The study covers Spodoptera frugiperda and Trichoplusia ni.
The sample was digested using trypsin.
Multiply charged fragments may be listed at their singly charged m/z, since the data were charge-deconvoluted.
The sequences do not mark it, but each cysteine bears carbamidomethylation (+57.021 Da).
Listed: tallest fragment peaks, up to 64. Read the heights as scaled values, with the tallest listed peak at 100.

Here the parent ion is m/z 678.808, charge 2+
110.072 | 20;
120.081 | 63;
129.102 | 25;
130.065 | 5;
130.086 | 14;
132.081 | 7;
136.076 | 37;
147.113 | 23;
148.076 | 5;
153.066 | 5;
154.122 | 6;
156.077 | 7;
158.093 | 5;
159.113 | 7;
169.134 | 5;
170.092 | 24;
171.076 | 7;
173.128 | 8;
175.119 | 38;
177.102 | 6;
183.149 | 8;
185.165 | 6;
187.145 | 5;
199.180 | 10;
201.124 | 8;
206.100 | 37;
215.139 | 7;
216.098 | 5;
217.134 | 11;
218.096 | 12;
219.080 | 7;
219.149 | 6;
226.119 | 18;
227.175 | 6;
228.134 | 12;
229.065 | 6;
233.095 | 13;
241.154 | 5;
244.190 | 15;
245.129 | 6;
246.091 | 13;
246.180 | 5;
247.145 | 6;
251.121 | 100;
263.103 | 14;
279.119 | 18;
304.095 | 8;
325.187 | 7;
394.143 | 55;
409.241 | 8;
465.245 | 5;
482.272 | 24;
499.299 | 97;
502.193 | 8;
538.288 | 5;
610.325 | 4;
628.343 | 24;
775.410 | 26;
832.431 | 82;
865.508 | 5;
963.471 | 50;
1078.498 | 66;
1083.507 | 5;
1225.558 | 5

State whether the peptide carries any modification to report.
The answer is no.

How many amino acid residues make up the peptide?
11 residues long.

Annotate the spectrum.
y1 +R 175.119, y4 +PQV 499.299, y5 +E 628.343, y6 +F 775.410, y7 +G 832.431, y8 +M 963.471, y9 +D 1078.498, y10 +F 1225.558, b2 +MF 279.119, b3 +D 394.143, y1-NH3 158.093, y4-NH3 482.272, y5-H2O 610.325, a2 251.121, int. PQ 226.119, int. QV 228.134, int. FD 263.103, int. DMG 304.095, int. PQV 325.187, immonium F 120.081

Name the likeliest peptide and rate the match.
MFDMGFEPQVR [confident, 99%]

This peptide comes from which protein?
RNA helicase (LOC118269051, A0A9R0F0L9, Spodoptera frugiperda), residues 423 to 433 (shared; other genes: 3).

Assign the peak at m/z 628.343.
m/z 628.343 represents y5, namely the last 5 residues (EPQVR), charge 1+.

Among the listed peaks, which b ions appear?
b2 and b3.